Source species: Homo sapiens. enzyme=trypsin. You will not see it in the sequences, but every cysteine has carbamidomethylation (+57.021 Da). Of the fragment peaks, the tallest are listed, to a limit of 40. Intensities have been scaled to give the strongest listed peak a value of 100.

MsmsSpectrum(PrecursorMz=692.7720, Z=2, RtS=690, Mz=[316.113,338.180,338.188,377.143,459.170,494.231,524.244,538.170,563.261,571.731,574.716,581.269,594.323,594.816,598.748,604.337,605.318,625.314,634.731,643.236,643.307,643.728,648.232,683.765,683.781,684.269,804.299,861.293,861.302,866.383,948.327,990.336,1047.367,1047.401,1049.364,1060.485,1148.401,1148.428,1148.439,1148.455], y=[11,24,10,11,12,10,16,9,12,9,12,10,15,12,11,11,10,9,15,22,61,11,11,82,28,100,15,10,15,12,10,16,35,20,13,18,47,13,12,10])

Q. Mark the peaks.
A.
684.269,precursor-H2O++ isotope
683.765,precursor-H2O++
1148.401,y9
1047.367,y8
338.180,b3
643.236,y10++
990.336,y7
524.244,b5
634.731,y10-NH3++
861.293,y6

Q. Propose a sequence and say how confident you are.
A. VHTGERPY[+79.9663]ECG
Confidence: firm